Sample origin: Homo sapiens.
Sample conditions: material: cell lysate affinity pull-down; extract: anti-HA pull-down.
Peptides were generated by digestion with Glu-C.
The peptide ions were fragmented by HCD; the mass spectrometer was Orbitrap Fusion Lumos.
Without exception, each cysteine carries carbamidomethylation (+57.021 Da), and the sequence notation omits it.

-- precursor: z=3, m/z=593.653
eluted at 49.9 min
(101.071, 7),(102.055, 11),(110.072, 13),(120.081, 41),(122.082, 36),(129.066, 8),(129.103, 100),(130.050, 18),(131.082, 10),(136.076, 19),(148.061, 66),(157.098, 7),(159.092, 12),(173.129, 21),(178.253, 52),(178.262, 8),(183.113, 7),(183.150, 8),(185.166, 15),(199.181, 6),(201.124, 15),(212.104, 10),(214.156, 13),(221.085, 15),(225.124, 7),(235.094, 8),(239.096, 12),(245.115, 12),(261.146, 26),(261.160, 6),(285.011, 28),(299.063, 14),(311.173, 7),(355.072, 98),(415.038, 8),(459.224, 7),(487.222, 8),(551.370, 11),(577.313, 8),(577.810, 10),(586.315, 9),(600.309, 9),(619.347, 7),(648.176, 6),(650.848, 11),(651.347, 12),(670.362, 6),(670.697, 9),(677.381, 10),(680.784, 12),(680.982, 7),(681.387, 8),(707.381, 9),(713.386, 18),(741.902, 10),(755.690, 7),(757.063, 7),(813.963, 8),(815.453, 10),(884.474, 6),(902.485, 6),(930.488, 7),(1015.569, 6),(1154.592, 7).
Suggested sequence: QIDFLAARQQFLSLE (confidence 0.60)
Measured neutral mass: 1777.937 Da
Fragment annotation: 148.061 [y1]; 261.146 [y2]; 586.315 [b10²⁺]; 130.050 [y1-H2O]; 225.124 [b2-NH3]; 487.222 [b4-NH3]; 600.309 [b5-NH3]; 670.362 [b6-H2O]; 1154.592 [b10-NH3]; 577.313 [b10-H2O²⁺]; 577.810 [b10-NH3²⁺]; 650.848 [b11-H2O²⁺]; 651.347 [b11-NH3²⁺]; 707.381 [b12-H2O²⁺]; 101.071 [a1]; 214.156 [a2]; 102.055 [imm(E)]; 120.081 [imm(F)]